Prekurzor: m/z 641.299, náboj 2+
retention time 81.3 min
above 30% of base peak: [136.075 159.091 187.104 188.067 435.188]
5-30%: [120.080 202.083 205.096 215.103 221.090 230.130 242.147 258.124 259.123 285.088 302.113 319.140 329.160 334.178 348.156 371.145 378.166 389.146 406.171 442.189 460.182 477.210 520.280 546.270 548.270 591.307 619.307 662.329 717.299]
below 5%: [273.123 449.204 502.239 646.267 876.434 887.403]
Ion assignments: 136.075: imm(Y); 159.091: imm(W); 435.188: b_4; 215.103: b_2; 205.096: y_1; 258.124: internal AW; 319.140: y_2; 302.113: y_2-NH3; 202.083: internal SN; 389.146: y_3-NH3; 548.270: b_5; 378.166: b_3; 460.182: y_4-NH3; 334.178: internal YGI; 717.299: y_6-NH3; 520.280: a_5; 221.090: internal YG; 329.160: internal AWA; 619.307: b_6; 477.210: y_4; 406.171: y_3; 230.130: internal AW-CO; 646.267: y_5-NH3; 876.434: b_8; 887.403: y_8-NH3
Suggested sequence: DVYGIAWASNW (secure, 99%)
Elemental formula: C61H80N14O17
Calculated mass: 1280.5826 Da
Bond coverage: 9 of 10
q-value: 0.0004
Neutral mass: 1280.583 Da
Specificity: one end was not made by the enzyme

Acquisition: Digest: trypsin.